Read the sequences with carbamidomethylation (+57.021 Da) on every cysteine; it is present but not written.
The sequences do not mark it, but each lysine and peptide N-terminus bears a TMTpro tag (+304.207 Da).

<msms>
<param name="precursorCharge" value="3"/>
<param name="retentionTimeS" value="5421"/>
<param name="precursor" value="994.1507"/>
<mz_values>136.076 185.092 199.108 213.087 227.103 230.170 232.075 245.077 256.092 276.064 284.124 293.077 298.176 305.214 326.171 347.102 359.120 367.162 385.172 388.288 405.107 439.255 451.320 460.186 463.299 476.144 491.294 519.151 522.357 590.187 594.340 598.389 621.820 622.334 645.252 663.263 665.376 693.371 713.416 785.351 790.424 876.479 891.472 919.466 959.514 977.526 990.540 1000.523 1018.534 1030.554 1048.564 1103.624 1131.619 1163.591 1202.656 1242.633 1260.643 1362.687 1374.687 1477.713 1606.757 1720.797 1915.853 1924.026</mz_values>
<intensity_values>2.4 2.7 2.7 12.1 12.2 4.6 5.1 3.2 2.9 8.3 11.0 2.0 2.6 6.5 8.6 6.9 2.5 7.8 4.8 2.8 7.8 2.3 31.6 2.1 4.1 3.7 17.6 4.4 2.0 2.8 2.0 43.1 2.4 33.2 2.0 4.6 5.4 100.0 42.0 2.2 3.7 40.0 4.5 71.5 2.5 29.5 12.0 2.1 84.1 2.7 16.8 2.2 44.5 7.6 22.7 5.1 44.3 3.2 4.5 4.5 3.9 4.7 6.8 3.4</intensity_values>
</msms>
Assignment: WMAPEVIACDENPDATYDFK
Confidence: confident, 99%
Alternative assignments: none in contention
Modified residues: only the fixed ones
Precursor error: +0.8 ppm
Intensity explained: 96%
Bond coverage: 19 of 19
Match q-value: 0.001
Protein match: non-specific serine/threonine protein kinase (Tnik, A0A0G2K490)
Protein positions: 194-213
Taxon: Rattus norvegicus
Measured neutral mass: 2979.430 Da
Termini: one end was not made by the enzyme
Residues whose order the peaks leave open: none
Fragment matches: 451.320 (y(1)); 598.389 (y(2)); 713.416 (y(3)); 876.479 (y(4)); 977.526 (y(5)); 1048.564 (y(6)); 1163.591 (y(7)); 1260.643 (y(8)); 1374.687 (y(9)); 491.294 (b(1)); 622.334 (b(2)); 693.371 (b(3)); 790.424 (b(4)); 919.466 (b(5)); 1018.534 (b(6)); 1131.619 (b(7)); 1202.656 (b(8)); 1362.687 (b(9)); 1477.713 (b(10)); 1606.757 (b(11)); 1720.797 (b(12)); 959.514 (y(5)-H2O); 1030.554 (y(6)-H2O); 1242.633 (y(8)-H2O); 621.820 (y(8)-H2O++); 1000.523 (b(6)-H2O); 1915.853 (b(14)-NH3); 463.299 (a(1)); 594.340 (a(2)); 665.376 (a(3)); 891.472 (a(5)); 990.540 (a(6)); 1103.624 (a(7)); 185.092 (internal PD-CO); 199.108 (internal PE-CO); 213.087 (internal PD); 227.103 (internal PE); 232.075 (internal AC); 245.077 (internal DE); 276.064 (internal CD); 284.124 (internal PDA); 326.171 (internal PEV); 347.102 (internal ACD); 359.120 (internal DEN); 385.172 (internal PDAT); 405.107 (internal CDE); 439.255 (internal PEVI); 460.186 (internal IACD); 476.144 (internal ACDE); 519.151 (internal CDEN); 663.263 (internal PDATYD); 136.076 (immonium Y); 305.214 (intact tag)

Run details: Sample: Rattus norvegicus. Peptides were produced with trypsin as the protease. The instrument was Q Exactive HF.